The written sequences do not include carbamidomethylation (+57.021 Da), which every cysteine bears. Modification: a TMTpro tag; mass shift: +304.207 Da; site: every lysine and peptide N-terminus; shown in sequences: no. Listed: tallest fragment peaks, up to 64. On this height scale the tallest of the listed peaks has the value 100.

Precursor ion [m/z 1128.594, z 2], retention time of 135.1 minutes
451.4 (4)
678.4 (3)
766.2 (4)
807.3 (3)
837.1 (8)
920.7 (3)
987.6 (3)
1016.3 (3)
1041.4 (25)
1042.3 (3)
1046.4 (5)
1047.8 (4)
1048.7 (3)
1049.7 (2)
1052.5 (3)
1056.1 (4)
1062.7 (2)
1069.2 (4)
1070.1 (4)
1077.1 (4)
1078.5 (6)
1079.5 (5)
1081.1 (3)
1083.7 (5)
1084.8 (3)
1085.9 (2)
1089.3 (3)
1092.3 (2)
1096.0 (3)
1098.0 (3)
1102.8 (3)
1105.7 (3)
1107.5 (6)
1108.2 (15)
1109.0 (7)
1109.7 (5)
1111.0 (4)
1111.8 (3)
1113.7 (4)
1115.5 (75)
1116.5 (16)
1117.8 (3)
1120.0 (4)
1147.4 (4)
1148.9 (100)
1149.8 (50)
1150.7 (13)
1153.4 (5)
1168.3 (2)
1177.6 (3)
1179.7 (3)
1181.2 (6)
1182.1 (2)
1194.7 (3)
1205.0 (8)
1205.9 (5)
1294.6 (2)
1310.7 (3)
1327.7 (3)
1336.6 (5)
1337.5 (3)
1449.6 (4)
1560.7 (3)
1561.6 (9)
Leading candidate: QTNEWDEEIENLK
Estimated confidence: fairly confident
Explained intensity: 9% | Order not shown by the fragments: Q1-D6, N11-L12
Fragment ions: 451.4 -> y(1)+ | 678.4 -> y(3)+ | 920.7 -> y(5)+ | 1078.5 -> b(6)+ | 1079.5 -> b(6)+ M+1 | 1336.6 -> b(8)+ | 1337.5 -> b(8)+ M+1 | 1449.6 -> b(9)+ | 1560.7 -> b(10)-H2O+ | 1561.6 -> b(10)-NH3+

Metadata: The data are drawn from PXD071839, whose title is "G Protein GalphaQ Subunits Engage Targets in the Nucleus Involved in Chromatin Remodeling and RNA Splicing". Source organism: Homo sapiens. Recorded for this sample: strain: HEK293A; material: cells; extract: streptavidin pulldown of biotinylated proteins; multiplexed conditions: Galphaq(Q209L)-TurboID, Galphaq(wild type)-TurboID, TurboID-CaaX control. The digest was prepared with trypsin. Which instrument and fragmentation? Orbitrap Fusion and CID. Low-resolution MS/MS; allow 0.5 m/z on fragment masses.